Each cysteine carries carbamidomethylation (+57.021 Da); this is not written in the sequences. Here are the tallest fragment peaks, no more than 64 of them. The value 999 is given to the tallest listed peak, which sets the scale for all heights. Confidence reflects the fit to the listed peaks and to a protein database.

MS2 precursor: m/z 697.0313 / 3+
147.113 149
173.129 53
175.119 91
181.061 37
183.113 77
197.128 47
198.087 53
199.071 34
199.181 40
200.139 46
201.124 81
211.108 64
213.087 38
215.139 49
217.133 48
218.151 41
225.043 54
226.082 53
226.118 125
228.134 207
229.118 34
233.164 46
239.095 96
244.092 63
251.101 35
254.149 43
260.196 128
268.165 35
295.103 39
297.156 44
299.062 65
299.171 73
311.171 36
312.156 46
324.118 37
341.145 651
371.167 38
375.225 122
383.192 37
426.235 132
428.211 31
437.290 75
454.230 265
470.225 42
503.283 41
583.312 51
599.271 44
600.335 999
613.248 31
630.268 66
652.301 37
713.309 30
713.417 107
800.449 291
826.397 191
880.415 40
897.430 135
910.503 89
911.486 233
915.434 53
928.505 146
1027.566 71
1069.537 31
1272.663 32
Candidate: LNAESDLTAFVQSLPQDIK
Conf.: 99%
Modifications: none; Elemental formula: C92H149N23O32; Precursor error: -0.9 ppm; Bonds covered: 14 of 18; From protein: Transforming growth factor-beta-induced protein ig-h3 (A0A3Q0KT37); Position in protein: 228-246; Taxon: Schistosoma mansoni; Measured neutral mass: 2088.072 Da; Residues the ladder does not order: L1-N2, S5-D6, L7-A9
Matched peaks: 600.335: y5, 341.145: internal PQD, 800.449: y7, 454.230: internal LPQD, 911.486: y8-NH3, 228.134: b2, 826.397: b8-H2O, 147.113: y1, 928.505: y8, 897.430: b9-H2O, 426.235: internal QSLP, 260.196: y2, 226.118: internal PQ, 375.225: y3, 713.417: y6, 910.503: y8-H2O, 201.124: internal SL, 183.113: internal SL-H2O, 299.171: b3, 1027.566: y9, 630.268: b6, 211.108: b2-NH3, 244.092: internal QD, 173.129: internal SL-CO, 915.434: b9, 583.312: y5-NH3, 215.139: internal LT, 197.128: internal LT-H2O, 200.139: a2, 503.283: y4, 229.118: internal DL, 428.211: b4, 613.248: b6-NH3

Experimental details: The specimen is from Schistosoma mansoni. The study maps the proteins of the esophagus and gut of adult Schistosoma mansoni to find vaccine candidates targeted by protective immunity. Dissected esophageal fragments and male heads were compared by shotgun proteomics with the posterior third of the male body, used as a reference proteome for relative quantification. The sample: material: male head; time: adult, 45 days after mouse infection; sex: male. The peptides come from proteins digested with trypsin.